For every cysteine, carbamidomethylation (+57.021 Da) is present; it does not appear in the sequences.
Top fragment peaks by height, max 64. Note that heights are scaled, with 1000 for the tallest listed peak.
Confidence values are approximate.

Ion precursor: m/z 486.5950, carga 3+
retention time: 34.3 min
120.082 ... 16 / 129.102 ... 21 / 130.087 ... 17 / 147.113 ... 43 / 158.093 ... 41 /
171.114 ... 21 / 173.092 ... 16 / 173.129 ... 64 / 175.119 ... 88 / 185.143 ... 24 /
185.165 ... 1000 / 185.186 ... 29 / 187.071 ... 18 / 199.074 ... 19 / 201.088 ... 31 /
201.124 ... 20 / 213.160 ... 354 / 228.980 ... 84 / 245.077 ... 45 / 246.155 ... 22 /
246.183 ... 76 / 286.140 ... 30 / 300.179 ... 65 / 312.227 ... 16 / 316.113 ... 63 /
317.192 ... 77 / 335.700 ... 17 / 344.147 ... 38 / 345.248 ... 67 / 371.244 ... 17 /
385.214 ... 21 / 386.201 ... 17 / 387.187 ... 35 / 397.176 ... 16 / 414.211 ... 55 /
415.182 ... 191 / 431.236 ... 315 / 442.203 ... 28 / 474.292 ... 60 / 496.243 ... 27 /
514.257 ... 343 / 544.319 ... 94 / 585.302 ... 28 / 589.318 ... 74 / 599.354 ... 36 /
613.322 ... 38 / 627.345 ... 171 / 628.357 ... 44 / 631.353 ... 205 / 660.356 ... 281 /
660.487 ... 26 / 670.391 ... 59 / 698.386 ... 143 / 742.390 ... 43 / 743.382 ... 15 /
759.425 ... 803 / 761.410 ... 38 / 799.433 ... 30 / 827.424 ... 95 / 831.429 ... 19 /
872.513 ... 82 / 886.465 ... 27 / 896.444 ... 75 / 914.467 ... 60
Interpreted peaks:
175.119 y1 +R
246.155 y2 +A
317.192 y3 +A
431.236 y4 +N
544.319 y5 +L
631.353 y6 +S
831.429 y8 +AE
385.214 b3 +LRD
514.257 b4 +E
627.345 b5 +I
698.386 b6 +A
827.424 b7 +E
414.211 b7(2+)
914.467 b8 +S
158.093 y1-NH3
742.390 y7-H2O
496.243 b4-H2O
896.444 b8-H2O
599.354 a5
670.391 a6
799.433 a7
886.465 a8
386.201 int(SLNA)
Best match: LRDEIAESLNAAR (confident, 99%)
Molecular formula: C60H104N20O22
Calculated monoisotopic mass: 1456.7634 Da
Error: -0.2 ppm
Bonds covered: 10 of 12
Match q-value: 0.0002
Neutral mass: 1456.763 Da
Another precursor seems to contribute: VIVADEVVK (2+), giving y1 147.113, b2 213.160, y2 246.183, b3 312.227, y3 345.248, y4 474.292, y5 589.318, y6 660.356, y7 759.425, y8 872.513

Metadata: Recorded for this sample: organism: Metallosphaera javensis; material: whole cells; treatment: none (host monoculture). Digestion was done with trypsin. Fragmentation was carried out by HCD, with Orbitrap Exploris 480 as the instrument.